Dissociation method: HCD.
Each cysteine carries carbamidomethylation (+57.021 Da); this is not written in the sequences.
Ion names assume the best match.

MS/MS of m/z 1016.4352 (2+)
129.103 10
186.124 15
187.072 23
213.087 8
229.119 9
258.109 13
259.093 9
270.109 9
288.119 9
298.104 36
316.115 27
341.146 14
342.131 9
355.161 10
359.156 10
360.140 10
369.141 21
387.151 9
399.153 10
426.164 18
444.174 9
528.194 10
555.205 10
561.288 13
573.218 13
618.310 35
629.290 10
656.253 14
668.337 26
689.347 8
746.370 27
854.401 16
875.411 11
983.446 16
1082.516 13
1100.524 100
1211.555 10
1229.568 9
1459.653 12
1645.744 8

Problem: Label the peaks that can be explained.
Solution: int. GK at 186.124, int. AD at 187.072, y2-H2O at 229.119, int. ADA at 258.109, int. EE at 259.093, a3 at 288.119, b3-H2O at 298.104, b3 at 316.115, int. ETE-H2O at 342.131, int. EPGA at 355.161, a4 at 359.156, int. ETE at 360.140, b4-H2O at 369.141, b4 at 387.151, b5-H2O at 426.164, b5 at 444.174, b6-H2O at 555.205, y5 at 561.288, b6 at 573.218, y6 at 618.310, b7-H2O at 656.253, y7 at 689.347, y8 at 746.370, y9 at 875.411, y12-H2O at 1082.516, y12 at 1100.524, y13-H2O at 1211.555, y13 at 1229.568, y15 at 1459.653

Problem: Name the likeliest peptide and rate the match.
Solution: EADAGETEEPGAEGAGKGEEV (confidence 0.99)

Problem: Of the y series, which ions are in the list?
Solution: y5, y6, y7, y8, y9, y12, y13 and y15.

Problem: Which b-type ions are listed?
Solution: b3, b4, b5 and b6.

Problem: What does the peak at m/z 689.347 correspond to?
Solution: The annotation at m/z 689.347 is y7, which stands for the last 7 residues (AGKGEEV), charge 1+.